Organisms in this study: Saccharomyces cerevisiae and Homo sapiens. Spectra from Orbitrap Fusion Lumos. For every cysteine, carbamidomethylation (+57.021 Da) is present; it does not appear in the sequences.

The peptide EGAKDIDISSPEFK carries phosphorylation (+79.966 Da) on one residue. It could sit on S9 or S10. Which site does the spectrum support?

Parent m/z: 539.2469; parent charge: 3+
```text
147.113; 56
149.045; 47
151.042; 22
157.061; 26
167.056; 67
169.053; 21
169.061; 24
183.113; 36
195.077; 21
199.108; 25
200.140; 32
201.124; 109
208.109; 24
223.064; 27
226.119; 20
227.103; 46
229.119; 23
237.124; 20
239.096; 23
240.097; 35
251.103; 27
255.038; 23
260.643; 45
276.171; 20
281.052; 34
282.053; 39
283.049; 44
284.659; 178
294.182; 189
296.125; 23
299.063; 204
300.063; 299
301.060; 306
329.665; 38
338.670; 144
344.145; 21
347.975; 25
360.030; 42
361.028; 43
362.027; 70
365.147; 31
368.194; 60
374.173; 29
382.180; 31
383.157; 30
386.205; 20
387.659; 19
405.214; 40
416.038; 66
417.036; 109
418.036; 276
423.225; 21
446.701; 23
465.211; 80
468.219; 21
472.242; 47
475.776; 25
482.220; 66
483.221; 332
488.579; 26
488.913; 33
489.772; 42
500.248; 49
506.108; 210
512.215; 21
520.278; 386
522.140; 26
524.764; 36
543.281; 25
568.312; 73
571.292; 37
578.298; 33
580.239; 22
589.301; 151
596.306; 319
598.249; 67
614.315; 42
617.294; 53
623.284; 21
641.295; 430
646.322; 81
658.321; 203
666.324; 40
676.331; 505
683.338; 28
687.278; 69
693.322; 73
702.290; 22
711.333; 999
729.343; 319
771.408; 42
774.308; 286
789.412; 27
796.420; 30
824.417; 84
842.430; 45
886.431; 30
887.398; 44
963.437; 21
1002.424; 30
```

Judged by y5²⁺ at 344.145 and y5 at 687.278, the fit is to S10 and not to S9. The modification is located at S10, i.e. EGAKDIDISS(+79.97)PEFK.

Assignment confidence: secure
Assigned peaks: 147.113 [y1] | 169.061 [b2-H2O] | 183.113 [internal IS-H2O] | 199.108 [internal PE-CO] | 200.140 [internal AK] | 201.124 [internal IS] | 227.103 [internal PE] | 229.119 [internal DI] | 240.097 [b3-H2O] | 255.038 [internal SS(+79.97)] | 260.643 [y4²⁺] | 276.171 [y2-H2O] | 294.182 [y2] | 338.670 [y6-H3PO4²⁺] | 344.145 [y5²⁺] | 368.194 [b4-H2O] | 374.173 [internal PEF] | 386.205 [b4] | 387.659 [y6²⁺] | 405.214 [y3-H2O] | 423.225 [y3] | 472.242 [internal KDID] | 483.221 [b5-H2O] | 520.278 [y4] | 589.301 [y5-H3PO4] | 596.306 [b6-H2O] | 614.315 [b6] | 676.331 [y6-H3PO4] | 687.278 [y5] | 711.333 [b7-H2O] | 729.343 [b7] | 774.308 [y6] | 789.412 [y7-H3PO4] | 824.417 [b8-H2O] | 842.430 [b8] | 887.398 [y7] | 1002.424 [y8]